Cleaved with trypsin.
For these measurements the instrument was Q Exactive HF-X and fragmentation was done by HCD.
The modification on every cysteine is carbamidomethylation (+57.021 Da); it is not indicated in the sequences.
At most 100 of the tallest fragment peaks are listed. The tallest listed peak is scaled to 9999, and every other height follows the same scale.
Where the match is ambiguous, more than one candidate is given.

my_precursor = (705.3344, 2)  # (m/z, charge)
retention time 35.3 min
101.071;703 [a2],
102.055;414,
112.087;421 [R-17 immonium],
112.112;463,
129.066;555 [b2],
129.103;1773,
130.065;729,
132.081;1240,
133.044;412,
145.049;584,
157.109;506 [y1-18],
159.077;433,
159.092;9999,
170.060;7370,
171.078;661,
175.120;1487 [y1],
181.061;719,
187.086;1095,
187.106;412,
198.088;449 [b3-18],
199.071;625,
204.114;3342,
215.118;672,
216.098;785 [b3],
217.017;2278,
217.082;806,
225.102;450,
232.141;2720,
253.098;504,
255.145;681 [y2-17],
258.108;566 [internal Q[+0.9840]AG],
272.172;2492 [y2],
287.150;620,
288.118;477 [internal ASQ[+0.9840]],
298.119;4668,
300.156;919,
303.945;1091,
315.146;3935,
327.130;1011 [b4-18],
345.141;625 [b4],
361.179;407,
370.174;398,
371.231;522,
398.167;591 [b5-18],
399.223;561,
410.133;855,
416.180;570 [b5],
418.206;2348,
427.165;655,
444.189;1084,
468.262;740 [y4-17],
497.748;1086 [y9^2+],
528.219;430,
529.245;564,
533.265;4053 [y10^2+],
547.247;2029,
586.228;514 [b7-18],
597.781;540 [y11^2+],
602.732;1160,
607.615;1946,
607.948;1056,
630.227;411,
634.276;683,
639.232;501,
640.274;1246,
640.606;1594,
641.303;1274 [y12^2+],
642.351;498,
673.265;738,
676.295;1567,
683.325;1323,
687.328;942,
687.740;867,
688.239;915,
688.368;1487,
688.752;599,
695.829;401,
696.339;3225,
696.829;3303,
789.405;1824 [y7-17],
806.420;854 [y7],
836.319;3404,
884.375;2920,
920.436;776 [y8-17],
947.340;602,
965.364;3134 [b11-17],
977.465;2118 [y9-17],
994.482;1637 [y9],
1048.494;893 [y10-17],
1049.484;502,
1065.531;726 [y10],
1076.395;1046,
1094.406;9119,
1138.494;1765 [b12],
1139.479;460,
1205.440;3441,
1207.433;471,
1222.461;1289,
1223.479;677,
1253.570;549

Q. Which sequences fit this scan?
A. GASQ[+0.9840]AGMTGYGRPR
Assignment confidence: very strong, 99%

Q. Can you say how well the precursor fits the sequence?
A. Theoretical m/z = 705.3331, thus error = +1.8 ppm.

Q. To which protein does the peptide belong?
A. Transgelin (Tagln, P37804), residues 184 to 197.

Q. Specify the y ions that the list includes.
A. y1, y2, y7, y9, y10, y11 and y12.